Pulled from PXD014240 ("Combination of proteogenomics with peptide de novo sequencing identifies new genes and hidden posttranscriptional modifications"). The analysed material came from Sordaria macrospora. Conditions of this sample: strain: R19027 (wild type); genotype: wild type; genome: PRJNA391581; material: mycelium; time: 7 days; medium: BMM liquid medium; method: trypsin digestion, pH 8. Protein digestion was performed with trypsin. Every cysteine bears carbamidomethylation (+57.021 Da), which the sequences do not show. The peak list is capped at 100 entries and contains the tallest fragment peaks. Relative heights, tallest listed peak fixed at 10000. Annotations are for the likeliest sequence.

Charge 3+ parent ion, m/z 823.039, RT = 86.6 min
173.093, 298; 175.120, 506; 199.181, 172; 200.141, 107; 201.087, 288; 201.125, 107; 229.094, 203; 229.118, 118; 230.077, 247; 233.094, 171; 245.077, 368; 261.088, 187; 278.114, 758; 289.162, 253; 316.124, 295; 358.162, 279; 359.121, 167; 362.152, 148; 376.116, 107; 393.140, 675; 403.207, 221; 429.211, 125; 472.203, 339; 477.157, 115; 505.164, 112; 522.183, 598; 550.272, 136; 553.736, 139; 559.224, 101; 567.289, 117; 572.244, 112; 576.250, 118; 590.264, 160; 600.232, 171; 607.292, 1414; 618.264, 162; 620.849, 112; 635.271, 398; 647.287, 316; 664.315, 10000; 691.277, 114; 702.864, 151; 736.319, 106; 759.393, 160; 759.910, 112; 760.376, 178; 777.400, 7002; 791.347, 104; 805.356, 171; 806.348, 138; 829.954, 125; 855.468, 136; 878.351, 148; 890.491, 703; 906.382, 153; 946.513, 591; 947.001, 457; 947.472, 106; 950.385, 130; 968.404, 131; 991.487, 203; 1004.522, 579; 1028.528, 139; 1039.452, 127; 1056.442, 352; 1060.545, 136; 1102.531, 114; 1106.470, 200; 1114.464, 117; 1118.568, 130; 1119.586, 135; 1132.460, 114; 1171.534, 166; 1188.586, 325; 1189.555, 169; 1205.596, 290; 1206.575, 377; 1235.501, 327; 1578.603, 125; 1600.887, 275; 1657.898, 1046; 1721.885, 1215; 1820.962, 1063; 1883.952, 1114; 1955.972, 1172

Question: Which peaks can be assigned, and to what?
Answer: 175.120 y1 | 289.162 y2 | 403.207 y3 | 550.272 y4 | 607.292 y5 | 664.315 y6 | 777.400 y7 | 890.491 y8 | 1004.522 y9 | 1118.568 y10 | 1205.596 y11 | 278.114 b2 | 393.140 b3 | 522.183 b4 | 635.271 b5 | 736.319 b6 | 968.404 b8 | 590.264 y5-NH3 | 647.287 y6-NH3 | 760.376 y7-NH3 | 1188.586 y11-NH3 | 261.088 b2-NH3 | 376.116 b3-NH3 | 950.385 b8-H2O | 229.094 int. NN | 230.077 int. ND | 233.094 int. TM | 245.077 int. DE | 316.124 int. SNN | 358.162 int. DEL | 359.121 int. NDE | 429.211 int. SNNL | 472.203 int. NDEL

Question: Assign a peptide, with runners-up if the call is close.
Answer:
* YNDELTMTFM(ox)SNNLIGGFNNR 98%

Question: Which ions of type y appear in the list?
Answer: y1, y2, y3, y4, y5, y6, y7, y8, y9, y10 and y11.